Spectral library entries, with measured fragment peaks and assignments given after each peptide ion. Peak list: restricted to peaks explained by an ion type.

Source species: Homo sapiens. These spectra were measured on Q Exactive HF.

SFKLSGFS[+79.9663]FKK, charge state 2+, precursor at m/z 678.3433
120.0811; 259 "imm. F",
129.1024; 1000 "y1-H2O",
130.0865; 72 "y1-NH3",
147.1129; 112 "y1",
207.1130; 240 "a2",
235.1077; 46 "b2",
275.2075; 43 "y2",
345.1913; 37 "b3-H2O",
363.2027; 41 "b3",
422.2758; 42 "y3",
458.2776; 76 "b4-H2O",
476.2872; 132 "b4",
491.2975; 33 "y4-H3PO4",
512.3036; 145 "y9-H3PO4^2",
620.3459; 38 "b6",
629.3528; 180 "prec-H3PO4^2",
695.3884; 80 "y6-H3PO4",
749.3995; 48 "b7-H2O",
782.4199; 370 "y7-H3PO4",
880.3949; 52 "y7",
895.5062; 359 "y8-H3PO4",
993.4813; 45 "y8",
1023.6006; 106 "y9-H3PO4"
Confidence: 0.95